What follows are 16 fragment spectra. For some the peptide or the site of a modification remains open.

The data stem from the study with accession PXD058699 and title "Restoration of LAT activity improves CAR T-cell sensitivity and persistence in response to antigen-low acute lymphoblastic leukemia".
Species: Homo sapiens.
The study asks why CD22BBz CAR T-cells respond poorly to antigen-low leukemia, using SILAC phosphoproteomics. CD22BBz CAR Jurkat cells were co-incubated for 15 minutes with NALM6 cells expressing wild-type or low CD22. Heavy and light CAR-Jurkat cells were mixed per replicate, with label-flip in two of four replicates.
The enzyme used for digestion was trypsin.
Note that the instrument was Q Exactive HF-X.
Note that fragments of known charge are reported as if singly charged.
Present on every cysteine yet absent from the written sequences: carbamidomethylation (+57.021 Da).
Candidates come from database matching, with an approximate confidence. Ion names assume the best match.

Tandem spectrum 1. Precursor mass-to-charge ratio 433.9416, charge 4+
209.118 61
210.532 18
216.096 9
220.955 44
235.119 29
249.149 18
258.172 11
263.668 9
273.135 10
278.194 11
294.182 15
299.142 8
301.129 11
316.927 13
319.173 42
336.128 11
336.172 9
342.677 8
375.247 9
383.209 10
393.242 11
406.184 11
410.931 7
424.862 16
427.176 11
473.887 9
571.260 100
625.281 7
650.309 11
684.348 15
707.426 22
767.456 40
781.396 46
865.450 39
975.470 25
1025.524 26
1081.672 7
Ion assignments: 319.17 [y3 +GSR], 571.26 [y5 +HD], 684.35 [y6 +L], 342.68 [y6++], 781.40 [y7 +P], 336.17 [b3 +TPH], 650.31 [y12-H3PO4++], 625.28 [b6-H2O]
Likeliest peptide: TPHYGSQT[Phospho]PLHDGSR - possible; alternatively TPHYGS[Phospho]QTPLHDGSR - unlikely; alternatively T[Phospho]PHYGSQTPLHDGSR - unlikely

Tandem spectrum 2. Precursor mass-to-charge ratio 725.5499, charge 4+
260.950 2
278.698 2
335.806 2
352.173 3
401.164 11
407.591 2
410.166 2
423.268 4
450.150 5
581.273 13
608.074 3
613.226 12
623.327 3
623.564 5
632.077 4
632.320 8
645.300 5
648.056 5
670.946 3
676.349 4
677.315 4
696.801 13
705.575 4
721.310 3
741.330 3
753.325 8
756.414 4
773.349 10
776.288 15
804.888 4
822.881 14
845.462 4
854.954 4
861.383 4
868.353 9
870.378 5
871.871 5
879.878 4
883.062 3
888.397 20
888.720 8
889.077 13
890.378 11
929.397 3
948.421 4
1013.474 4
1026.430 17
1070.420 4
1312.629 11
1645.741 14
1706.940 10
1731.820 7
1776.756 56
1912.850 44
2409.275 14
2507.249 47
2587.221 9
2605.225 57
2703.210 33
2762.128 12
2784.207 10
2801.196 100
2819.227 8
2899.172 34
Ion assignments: 581.27 [y5], 753.33 [y7 +GD], 868.35 [y8 +D], 1070.42 [y10 +SD], 871.87 [y15++], 670.95 [y17+++ +HM], 2762.13 [y24], 613.23 [b6], 776.29 [b7 +Y], 1026.43 [b9 +LH], 773.35 [y14-H3PO4++], 888.40 [y16-H3PO4++], 1912.85 [y17-H3PO4], 1013.47 [y18-H3PO4++], 1731.82 [b15-H3PO4]
Likeliest peptide: HGSSEDYLHMVHRLS[Phospho]SDDGDSSTMR - likely; alternatively HGSSEDYLHMVHRLSS[Phospho]DDGDSSTMR - unlikely

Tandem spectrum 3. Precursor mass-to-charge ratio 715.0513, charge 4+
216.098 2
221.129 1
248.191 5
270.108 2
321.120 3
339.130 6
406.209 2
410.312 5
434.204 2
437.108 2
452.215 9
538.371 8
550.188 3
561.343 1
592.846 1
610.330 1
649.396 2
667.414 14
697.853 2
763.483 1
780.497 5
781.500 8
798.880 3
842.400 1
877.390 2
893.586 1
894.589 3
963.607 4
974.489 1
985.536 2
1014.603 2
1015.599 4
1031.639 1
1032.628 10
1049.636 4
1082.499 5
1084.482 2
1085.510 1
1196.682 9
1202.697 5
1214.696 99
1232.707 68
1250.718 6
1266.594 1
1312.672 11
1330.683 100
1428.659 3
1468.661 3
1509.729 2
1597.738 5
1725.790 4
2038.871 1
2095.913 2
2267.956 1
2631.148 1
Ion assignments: no ion series assigned
Likeliest peptide: unassigned

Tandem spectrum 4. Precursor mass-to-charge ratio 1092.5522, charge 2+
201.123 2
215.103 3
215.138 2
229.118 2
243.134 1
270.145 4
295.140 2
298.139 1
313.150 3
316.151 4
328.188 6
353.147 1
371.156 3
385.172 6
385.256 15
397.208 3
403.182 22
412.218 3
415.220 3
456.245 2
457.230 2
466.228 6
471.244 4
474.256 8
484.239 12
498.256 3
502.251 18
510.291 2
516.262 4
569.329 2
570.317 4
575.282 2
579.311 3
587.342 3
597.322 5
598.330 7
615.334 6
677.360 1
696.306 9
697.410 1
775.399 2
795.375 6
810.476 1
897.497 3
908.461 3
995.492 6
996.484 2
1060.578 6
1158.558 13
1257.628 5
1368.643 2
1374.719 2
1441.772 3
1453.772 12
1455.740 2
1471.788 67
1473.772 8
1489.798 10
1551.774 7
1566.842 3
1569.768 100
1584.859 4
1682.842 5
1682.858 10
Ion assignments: 385.26 [y3 +PLR], 696.31 [y6 +GSS[Phospho]], 795.38 [y7 +V], 908.46 [y8 +L], 995.49 [y9 +S], 1158.56 [y10 +Y], 1257.63 [y11 +V], 1569.77 [y14 +PSQ], 1682.86 [y15 +L], 403.18 [b4], 502.25 [b5 +V], 615.33 [b6 +L], 598.33 [y6-H3PO4], 810.48 [y8-H3PO4], 1060.58 [y10-H3PO4], 270.15 [b3-H2O], 385.17 [b4-H2O], 484.24 [b5-H2O], 597.32 [b6-H2O], 474.26 [a5], 587.34 [a6], 201.12 [internal SL], 215.10 [internal DV], 229.12 [internal LD], 295.14 [internal PSQ-H2O], 298.14 [internal SLD-H2O], 313.15 [internal PSQ], 316.15 [internal SLD], 328.19 [internal LDV], 412.22 [internal PSQV], 415.22 [internal SLDV], 575.28 [internal PSQVY]
Likeliest peptide: SSLDVLPSQVYSLVGSS[Phospho]PLR - probable; alternatively SSLDVLPSQVYSLVGS[Phospho]SPLR - unlikely
PTMs: phosphorylation on S17
Elemental formula: C93H155N24O34P
Cleavages seen: 10 of 19

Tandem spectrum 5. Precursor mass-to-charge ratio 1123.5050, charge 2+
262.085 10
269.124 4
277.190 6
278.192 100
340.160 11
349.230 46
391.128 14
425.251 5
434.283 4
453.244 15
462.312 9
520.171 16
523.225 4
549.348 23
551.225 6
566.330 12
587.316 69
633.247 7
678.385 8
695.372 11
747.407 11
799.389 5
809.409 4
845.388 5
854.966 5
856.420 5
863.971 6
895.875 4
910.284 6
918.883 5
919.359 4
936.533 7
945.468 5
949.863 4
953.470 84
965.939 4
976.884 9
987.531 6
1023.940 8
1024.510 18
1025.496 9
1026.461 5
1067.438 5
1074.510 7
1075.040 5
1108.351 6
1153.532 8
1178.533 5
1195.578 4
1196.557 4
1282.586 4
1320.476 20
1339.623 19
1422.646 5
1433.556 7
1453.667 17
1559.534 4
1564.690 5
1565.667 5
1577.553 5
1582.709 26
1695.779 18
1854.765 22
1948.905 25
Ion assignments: 587.32 [y5], 799.39 [y7 +PD], 856.42 [y8 +G], 953.47 [y9 +P], 1024.51 [y10 +A], 1153.53 [y11 +E], 1282.59 [y12 +E], 1339.62 [y13 +G], 1453.67 [y14 +N], 1582.71 [y15 +E], 1695.78 [y16 +L], 551.23 [b5], 1564.69 [y15-H2O], 1565.67 [y15-NH3], 340.16 [b4-H3PO4], 453.24 [b5-H3PO4], 566.33 [b6-H3PO4], 695.37 [b7-H3PO4], 809.41 [b8-H3PO4], 1195.58 [b12-H3PO4], 1074.51 [precursor-H3PO4++]
Likeliest peptide: AAS[Phospho]QILENGEEAPGPDPSLDR - confident
PTMs: phosphorylation on S3
Elemental formula: C90H145N26O39P
Cleavages seen: 11 of 20

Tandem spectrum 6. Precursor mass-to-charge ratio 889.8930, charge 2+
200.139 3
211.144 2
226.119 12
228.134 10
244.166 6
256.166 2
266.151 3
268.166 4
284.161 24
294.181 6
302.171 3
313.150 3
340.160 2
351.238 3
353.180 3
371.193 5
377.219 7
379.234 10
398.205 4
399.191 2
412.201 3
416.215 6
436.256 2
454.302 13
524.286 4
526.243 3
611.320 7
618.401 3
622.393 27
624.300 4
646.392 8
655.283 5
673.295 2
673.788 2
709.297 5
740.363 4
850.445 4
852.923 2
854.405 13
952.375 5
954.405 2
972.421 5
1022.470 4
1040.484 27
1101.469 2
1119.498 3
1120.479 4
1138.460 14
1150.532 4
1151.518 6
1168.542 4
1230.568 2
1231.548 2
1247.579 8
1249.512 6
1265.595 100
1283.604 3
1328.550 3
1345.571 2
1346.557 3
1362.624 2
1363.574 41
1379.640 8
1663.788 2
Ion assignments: 294.18 [y2 +FK], 709.30 [y5 +SFT[Phospho]], 952.38 [y7 +NE], 1138.46 [y8 +W], 1363.57 [y10 +PQ], 302.17 [b3 +STL], 416.22 [b4 +N], 377.22 [y3-H3PO4], 524.29 [y4-H3PO4], 611.32 [y5-H3PO4], 740.36 [y6-H3PO4], 854.41 [y7-H3PO4], 1040.48 [y8-H3PO4], 1168.54 [y9-H3PO4], 1265.60 [y10-H3PO4], 1345.57 [y10-H2O], 1346.56 [y10-NH3], 1379.64 [y11-H3PO4], 284.16 [b3-H2O], 398.21 [b4-H2O], 399.19 [b4-NH3], 624.30 [b6-NH3], 200.14 [internal LN-CO], 226.12 [internal PQ], 228.13 [internal LN], 340.16 [internal NPQ], 412.20 [internal PQW], 526.24 [internal NPQW], 655.28 [internal PQWNE]
Likeliest peptide: STLNPQWNESFT[Phospho]FK - probable
PTMs: phosphorylation on T12
Elemental formula: C78H112N19O27P
Cleavages seen: 6 of 13

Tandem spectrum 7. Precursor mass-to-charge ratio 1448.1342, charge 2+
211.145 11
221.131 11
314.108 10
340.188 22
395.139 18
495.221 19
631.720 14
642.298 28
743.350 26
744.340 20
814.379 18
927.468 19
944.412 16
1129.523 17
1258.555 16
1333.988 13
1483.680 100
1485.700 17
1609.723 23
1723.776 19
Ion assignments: 495.22 [y4], 642.30 [y5 +F], 743.35 [y6 +T], 814.38 [y7 +A], 927.47 [y8 +L], 1129.52 [y10 +SD], 1258.56 [y11 +E], 1483.68 [y14 +PGA], 395.14 [b3 +SFC], 1609.72 [y16-H3PO4], 1723.78 [y17-H3PO4], 944.41 [b8-NH3], 211.15 [internal PI], 340.19 [internal PIE]
Likeliest peptide: SFCPIELNINGS[Phospho]PGAESDLATFCTSK - probable
PTMs: phosphorylation on S12
Elemental formula: C120H188N31O46PS2
Cleavages seen: 9 of 25

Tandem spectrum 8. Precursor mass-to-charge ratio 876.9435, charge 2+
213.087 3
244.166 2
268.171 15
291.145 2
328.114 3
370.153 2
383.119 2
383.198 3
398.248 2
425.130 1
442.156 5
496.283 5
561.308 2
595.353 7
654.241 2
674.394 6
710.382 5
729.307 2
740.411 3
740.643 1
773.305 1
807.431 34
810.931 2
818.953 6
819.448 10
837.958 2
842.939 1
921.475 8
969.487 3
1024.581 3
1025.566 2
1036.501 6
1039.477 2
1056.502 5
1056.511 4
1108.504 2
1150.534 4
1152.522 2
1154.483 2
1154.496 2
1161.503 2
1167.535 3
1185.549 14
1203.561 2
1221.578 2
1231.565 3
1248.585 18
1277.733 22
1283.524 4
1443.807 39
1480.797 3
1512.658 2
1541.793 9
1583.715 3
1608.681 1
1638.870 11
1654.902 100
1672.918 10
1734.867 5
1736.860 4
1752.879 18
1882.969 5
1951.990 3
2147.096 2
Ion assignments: 1024.58 [y9], 1277.73 [y11 +PR], 1541.79 [y13 +PS[Phospho]], 729.31 [b6], 1443.81 [y13-H3PO4], 810.93 [y14-H2O++], 291.15 [b3-H2O], 1480.80 [b14-H3PO4], 1752.88 [precursor]
Likeliest peptide: NPPS[Phospho]PRPSQLPVLDR - probable
PTMs: phosphorylation on S4
Elemental formula: C73H122N23O25P
Cleavages seen: 3 of 14

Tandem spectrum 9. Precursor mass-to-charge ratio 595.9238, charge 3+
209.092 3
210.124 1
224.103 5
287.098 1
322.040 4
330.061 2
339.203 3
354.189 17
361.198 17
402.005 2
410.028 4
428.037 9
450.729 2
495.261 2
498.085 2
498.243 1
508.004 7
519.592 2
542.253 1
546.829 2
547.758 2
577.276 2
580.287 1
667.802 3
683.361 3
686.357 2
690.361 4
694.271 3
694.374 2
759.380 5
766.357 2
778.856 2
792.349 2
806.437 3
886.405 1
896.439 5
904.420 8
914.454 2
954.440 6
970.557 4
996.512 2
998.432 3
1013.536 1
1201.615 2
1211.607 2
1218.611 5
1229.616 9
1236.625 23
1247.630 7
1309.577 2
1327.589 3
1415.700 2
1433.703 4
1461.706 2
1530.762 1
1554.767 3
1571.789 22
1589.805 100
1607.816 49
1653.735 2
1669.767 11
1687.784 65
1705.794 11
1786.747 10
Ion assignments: 361.20 [y2 +WR], 577.28 [y4 +SE], 690.36 [y5 +I], 667.80 [y10++], 792.35 [b7], 759.38 [y6-H3PO4], 896.44 [y7-H3PO4], 1236.63 [y10-H3PO4], 766.36 [y13-H3PO4++], 354.19 [b4-H3PO4], 694.37 [b7-H3PO4], 998.43 [b9-H3PO4], 1327.59 [b12-H3PO4]
Likeliest peptide: RGAS[Phospho]PSRHS[Phospho]ISEWR - probable; alternatively RGAS[Phospho]PS[Phospho]RHSISEWR - unlikely
PTMs: phosphorylation on S4 and phosphorylation on S9
Elemental formula: C68H110N26O27P2
Cleavages seen: 5 of 13

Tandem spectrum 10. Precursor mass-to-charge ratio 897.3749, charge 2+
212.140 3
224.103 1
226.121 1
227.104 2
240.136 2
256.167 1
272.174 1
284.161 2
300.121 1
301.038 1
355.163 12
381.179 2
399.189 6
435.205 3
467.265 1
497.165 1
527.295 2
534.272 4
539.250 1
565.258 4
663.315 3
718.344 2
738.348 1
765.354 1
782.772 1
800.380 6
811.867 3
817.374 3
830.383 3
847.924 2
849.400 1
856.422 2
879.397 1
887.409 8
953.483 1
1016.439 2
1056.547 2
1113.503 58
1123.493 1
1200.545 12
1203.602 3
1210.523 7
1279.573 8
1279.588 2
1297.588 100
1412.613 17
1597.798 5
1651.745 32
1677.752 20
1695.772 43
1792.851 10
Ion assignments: 435.21 [y3 +MER], 534.27 [y4 +V], 663.32 [y5 +E], 800.38 [y6 +H], 887.41 [y7 +S], 1016.44 [y8 +E], 1113.50 [y9 +P], 1200.55 [y10 +S], 1297.59 [y11 +P], 1412.61 [y12 +D], 497.17 [b4], 1279.57 [y11-H2O], 284.16 [b3-H3PO4], 399.19 [b4-H3PO4], 227.10 [internal PE], 300.12 [internal DPS]
Likeliest peptide: T[Phospho]SIDPSPESHEVMER - possible; alternatively TS[Phospho]IDPSPESHEVMER - possible

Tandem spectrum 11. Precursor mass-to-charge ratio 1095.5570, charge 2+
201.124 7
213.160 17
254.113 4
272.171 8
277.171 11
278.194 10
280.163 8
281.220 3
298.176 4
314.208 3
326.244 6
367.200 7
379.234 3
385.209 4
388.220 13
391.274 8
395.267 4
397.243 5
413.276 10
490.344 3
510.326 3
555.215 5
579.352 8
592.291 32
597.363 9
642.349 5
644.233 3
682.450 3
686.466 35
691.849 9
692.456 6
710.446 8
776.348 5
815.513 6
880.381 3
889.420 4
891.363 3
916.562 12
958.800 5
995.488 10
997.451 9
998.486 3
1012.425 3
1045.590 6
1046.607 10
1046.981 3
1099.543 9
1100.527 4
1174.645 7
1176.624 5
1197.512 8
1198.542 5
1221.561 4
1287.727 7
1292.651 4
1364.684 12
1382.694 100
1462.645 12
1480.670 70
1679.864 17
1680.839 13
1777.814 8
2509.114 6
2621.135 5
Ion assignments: 388.22 [y4], 555.22 [y5 +S[Phospho]], 1012.43 [y9], 1197.51 [y11 +GQ], 1480.67 [y14 +PSV], 1777.81 [y17 +PSI], 889.42 [y17++], 213.16 [b2 +VL], 326.24 [b3 +L], 413.28 [b4 +S], 510.33 [b5 +P], 597.36 [b6 +S], 710.45 [b7 +I], 880.38 [y8-NH3], 1099.54 [y11-H3PO4], 1382.69 [y14-H3PO4], 1462.65 [y14-H2O], 691.85 [y14-H3PO4++], 1679.86 [y17-H3PO4], 395.27 [b4-H2O], 579.35 [b6-H2O], 682.45 [a7], 201.12 [internal LS], 298.18 [internal LSP], 314.21 [internal LLS], 385.21 [internal LSPS], 397.24 [internal IPSV]
Likeliest peptide: VLLSPSIPSVGQDQTLS[Phospho]PGSK - confident
PTMs: phosphorylation on S17
Elemental formula: C92H157N24O35P
Cleavages seen: 10 of 20

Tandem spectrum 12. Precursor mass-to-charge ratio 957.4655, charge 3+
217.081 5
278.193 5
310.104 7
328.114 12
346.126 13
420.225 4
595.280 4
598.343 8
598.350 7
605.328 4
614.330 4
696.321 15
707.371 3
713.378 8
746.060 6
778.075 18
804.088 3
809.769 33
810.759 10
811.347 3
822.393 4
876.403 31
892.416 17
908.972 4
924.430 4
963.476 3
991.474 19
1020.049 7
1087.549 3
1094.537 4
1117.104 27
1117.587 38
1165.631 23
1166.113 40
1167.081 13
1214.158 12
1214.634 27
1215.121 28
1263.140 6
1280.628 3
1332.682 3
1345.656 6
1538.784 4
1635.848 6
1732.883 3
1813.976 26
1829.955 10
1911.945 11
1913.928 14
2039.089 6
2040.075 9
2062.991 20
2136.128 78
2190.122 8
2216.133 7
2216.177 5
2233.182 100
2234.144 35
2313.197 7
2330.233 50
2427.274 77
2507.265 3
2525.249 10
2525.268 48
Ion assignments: 696.32 [y5], 811.35 [y6 +D], 924.43 [y7 +L], 1094.54 [y9 +GL], 1280.63 [y11 +SV], 1911.95 [y17], 2525.27 [y23], 1263.14 [y23++], 217.08 [b2 +[Acetyl]-SS], 346.13 [b3 +E], 598.34 [y5-H3PO4], 1813.98 [y17-H3PO4], 2039.09 [y19-H3PO4], 1020.05 [y19-H3PO4++], 2136.13 [y20-H3PO4], 2233.18 [y21-H3PO4], 1117.10 [y21-H3PO4++], 2330.23 [y22-H3PO4], 1165.63 [y22-H3PO4++], 2427.27 [y23-H3PO4], 2507.27 [y23-H2O], 1214.16 [y23-H3PO4++], 328.11 [b3-H2O], 420.23 [internal PPPQ], 614.33 [internal PPPPPQ], 2040.08 [y19-H3PO4 isotope]
Likeliest peptide: [Acetyl]-SSEPPPPPQPPTHQASVGLLDTPRS[Phospho]R - likely; alternatively [Acetyl]-SSEPPPPPQPPTHQASVGLLDT[Phospho]PRSR - unlikely

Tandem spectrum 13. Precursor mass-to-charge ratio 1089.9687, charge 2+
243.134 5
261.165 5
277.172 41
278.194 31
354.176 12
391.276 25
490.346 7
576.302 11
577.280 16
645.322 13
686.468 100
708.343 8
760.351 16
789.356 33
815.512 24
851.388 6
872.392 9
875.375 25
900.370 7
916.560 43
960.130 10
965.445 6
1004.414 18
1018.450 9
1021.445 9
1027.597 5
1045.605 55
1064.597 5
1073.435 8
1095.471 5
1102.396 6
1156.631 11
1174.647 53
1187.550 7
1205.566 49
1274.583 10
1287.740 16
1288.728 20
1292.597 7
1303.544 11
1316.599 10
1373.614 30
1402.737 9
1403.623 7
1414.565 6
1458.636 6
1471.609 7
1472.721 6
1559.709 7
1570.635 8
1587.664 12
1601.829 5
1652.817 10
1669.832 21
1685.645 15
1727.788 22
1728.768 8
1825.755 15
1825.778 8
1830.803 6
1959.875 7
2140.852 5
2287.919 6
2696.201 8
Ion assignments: 577.28 [y4], 789.36 [y6 +PD], 1414.57 [y11], 1471.61 [y12 +G], 1825.76 [y15 +PAW], 354.18 [b5], 708.34 [b8 +PAW], 872.39 [y7-H3PO4], 1316.60 [y11-H3PO4], 1373.61 [y12-H3PO4], 1559.71 [y13-H3PO4], 1727.79 [y15-H3PO4], 1292.60 [b14-H3PO4]
Likeliest peptide: GAGPAPAWGPEAFT[Phospho]PDWESR - probable
PTMs: phosphorylation on T14
Elemental formula: C96H132N25O32P
Cleavages seen: 5 of 19

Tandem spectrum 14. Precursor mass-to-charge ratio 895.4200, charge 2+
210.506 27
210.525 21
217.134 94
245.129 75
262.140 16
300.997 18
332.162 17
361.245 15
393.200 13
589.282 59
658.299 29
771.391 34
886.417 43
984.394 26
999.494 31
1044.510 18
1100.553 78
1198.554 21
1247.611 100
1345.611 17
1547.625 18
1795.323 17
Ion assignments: 262.14 [y2 +DK], 589.28 [y5 +PTE], 984.39 [y8 +DLS[Phospho]], 1345.61 [y11 +FTL], 658.30 [y6-H3PO4], 771.39 [y7-H3PO4], 999.49 [y9-H3PO4], 1100.55 [y10-H3PO4], 1247.61 [y11-H3PO4], 886.42 [precursor-H2O++], 217.13 [internal PF-CO], 245.13 [internal PF], 332.16 [internal SPF]
Likeliest peptide: LSPFFTLDLS[Phospho]PTEDK - confident
PTMs: phosphorylation on S10
Elemental formula: C79H121N16O29P
Cleavages seen: 4 of 14

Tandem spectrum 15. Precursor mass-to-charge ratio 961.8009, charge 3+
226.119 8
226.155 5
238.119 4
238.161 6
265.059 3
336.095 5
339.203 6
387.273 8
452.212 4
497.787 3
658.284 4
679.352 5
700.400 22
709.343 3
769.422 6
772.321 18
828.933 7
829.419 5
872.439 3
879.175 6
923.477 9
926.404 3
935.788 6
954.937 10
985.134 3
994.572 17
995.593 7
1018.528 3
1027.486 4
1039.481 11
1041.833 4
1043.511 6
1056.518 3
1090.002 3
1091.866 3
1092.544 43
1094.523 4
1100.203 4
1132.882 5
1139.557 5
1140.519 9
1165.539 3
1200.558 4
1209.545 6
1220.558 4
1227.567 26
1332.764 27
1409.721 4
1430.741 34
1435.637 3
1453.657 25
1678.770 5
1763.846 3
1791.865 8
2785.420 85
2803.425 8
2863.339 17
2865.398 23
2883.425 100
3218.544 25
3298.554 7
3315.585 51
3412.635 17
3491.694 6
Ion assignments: 387.27 [y3 +LVR], 700.40 [y6 +PTD], 1092.54 [y9 +PKS[Phospho]], 1430.74 [y12 +PQL], 828.93 [y14++ +PE], 872.44 [y15++ +S], 658.28 [b5], 772.32 [b6 +N], 926.40 [b8 +PG], 1039.48 [b9 +L], 1140.52 [b10 +T], 1227.57 [b11 +S], 1453.66 [b13 +PE], 1678.77 [b15 +PQ], 1791.87 [b16 +L], 769.42 [y7-H3PO4], 994.57 [y9-H3PO4], 497.79 [y9-H3PO4++], 1332.76 [y12-H3PO4], 1209.55 [b11-H2O], 1435.64 [b13-H2O], 1043.51 [b19-H3PO4++], 339.20 [internal PQL], 452.21 [internal PEPQ]
Likeliest peptide: ENREENPGLTSPEPQLPKS[Phospho]PTDLVR - confident
PTMs: phosphorylation on S19
Elemental formula: C119H196N35O46P
Cleavages seen: 11 of 24

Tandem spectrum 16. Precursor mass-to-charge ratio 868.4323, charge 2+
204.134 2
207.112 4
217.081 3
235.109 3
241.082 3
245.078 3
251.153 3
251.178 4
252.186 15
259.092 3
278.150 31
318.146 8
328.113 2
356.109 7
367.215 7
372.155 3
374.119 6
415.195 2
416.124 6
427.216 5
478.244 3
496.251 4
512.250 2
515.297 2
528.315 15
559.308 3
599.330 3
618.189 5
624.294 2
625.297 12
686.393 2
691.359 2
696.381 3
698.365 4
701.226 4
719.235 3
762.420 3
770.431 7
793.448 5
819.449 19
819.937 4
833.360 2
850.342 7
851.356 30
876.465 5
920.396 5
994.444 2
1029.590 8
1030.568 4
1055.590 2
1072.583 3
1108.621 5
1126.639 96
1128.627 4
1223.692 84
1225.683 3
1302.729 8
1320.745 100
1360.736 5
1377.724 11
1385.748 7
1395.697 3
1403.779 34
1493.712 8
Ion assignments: 204.13 [y2 +GK], 528.32 [y5 +PNL], 762.42 [y7 +PH], 819.45 [y8 +G], 1029.59 [y10 +PL], 515.30 [y10++], 1126.64 [y11 +P], 1223.69 [y12 +P], 1320.75 [y13 +P], 235.11 [b2 +AY], 416.12 [b3 +T[Phospho]], 1403.78 [y14-H3PO4], 318.15 [b3-H3PO4], 415.20 [b4-H3PO4], 512.25 [b5-H3PO4], 876.47 [b9-H3PO4], 207.11 [a2], 599.33 [internal PPLGPH]
Likeliest peptide: AYT[Phospho]PPPPLGPHPNLGK - confident
PTMs: phosphorylation on T3
Elemental formula: C78H119N20O23P
Cleavages seen: 9 of 15